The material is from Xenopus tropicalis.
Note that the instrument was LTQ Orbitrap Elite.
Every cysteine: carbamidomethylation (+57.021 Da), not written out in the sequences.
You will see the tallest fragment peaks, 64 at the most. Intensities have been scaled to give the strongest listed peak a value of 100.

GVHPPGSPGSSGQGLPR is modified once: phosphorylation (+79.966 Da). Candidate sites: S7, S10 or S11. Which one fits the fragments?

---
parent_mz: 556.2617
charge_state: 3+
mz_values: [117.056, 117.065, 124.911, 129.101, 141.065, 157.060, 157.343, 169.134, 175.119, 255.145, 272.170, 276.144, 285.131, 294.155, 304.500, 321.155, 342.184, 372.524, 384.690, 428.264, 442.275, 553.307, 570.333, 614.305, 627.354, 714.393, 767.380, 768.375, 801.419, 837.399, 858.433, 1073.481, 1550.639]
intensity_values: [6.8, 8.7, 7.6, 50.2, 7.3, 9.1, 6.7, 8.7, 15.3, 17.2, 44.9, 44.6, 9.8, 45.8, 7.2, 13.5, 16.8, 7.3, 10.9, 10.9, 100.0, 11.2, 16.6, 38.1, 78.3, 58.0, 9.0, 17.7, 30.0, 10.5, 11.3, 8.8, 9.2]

GVHPPGS(+79.97)PGSSGQGLPR, with S7 as the site. Looking at y(8) at 801.419 and y(9) at 858.433, the match is with S7, not with S10. S7, not S11, is consistent with y(7) at 714.393, y(8) at 801.419 and y(9) at 858.433.

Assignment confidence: near certain, 99%
Peaks accounted for:
y(1) 175.119
y(2) 272.170
y(4) 442.275
y(5) 570.333
y(6) 627.354
y(7) 714.393
y(8) 801.419
y(9) 858.433
b(3) 294.155
y(2)-17 255.145
y(5)-17 553.307
b(3)-18 276.144
b(7)-98 614.305
b(9)-98 768.375
b(9)-98^2+ 384.690
a(2) 129.101